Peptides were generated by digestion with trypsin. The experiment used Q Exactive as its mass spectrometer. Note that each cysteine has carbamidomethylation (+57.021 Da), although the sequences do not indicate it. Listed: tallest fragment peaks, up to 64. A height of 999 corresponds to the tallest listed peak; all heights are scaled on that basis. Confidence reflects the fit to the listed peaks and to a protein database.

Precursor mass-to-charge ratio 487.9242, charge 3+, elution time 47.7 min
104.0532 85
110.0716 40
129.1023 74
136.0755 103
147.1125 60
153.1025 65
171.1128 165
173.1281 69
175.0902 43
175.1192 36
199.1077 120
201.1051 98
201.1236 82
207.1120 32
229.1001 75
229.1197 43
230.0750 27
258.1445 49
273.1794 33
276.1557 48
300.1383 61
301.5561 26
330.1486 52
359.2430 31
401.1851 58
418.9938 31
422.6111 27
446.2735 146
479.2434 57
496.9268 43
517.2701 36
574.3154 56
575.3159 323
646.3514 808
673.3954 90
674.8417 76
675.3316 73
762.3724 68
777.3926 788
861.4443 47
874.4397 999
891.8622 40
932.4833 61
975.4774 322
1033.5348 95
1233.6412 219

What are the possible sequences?
IDSLTAVSRQDEK, secure

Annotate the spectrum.
y1-H2O (129.10), y1 (147.11), a2 (201.12), b2 (229.12), y2-H2O (258.14), y2 (276.16), y9 2+ (517.27), y12 2+ (674.84), y5 (675.33), y6 (762.37), y7 (861.44), y8 (932.48), y9 (1033.53), y11 (1233.64)
Likely also present: TPMAESIAR (2+, m/z 488.25): y1 (175.12), b2 (199.11), b3 (330.15), y3 (359.24), b4 (401.19), y4 (446.27), y5 (575.32), y6 (646.35), y7 (777.39)